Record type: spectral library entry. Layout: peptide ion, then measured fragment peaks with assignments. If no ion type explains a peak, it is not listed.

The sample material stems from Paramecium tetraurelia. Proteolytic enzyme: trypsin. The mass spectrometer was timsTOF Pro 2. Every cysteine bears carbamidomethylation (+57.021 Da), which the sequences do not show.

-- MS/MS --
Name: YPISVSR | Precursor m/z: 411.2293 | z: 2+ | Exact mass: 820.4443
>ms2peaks
70.066: 58 <imm(P)>
72.081: 1 <imm(V)>
86.097: 16 <imm(L/I)>
136.076: 62 <imm(Y)>
175.118: 7 <y_1>
183.149: 48 <internal PI-CO>
211.143: 14 <internal PI>
233.128: 18 <a_2>
245.124: 4 <y_2-NH3>
261.122: 13 <b_2>
262.150: 2 <y_2>
320.692: 2 <y_6-H2O++>
361.219: 8 <y_3>
448.250: 100 <y_4>
543.324: 2 <y_5-H2O>
561.334: 85 <y_5>
658.384: 96 <y_6>
Certainty: 99%

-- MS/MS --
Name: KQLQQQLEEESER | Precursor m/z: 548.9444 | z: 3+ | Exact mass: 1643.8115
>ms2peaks
120.080: 17 <b_2-H2O++>
175.118: 9 <y_1>
242.149: 5 <internal QL>
369.203: 5 <b_6-NH3++>
370.244: 9 <b_3>
391.192: 29 <y_3>
481.277: 8 <b_4-NH3>
520.236: 31 <y_4>
626.360: 11 <b_5>
631.268: 9 <y_5-H2O>
649.278: 78 <y_5>
754.420: 15 <b_6>
760.310: 16 <y_6-H2O>
778.321: 100 <y_6>
891.401: 48 <y_7>
Certainty: 99%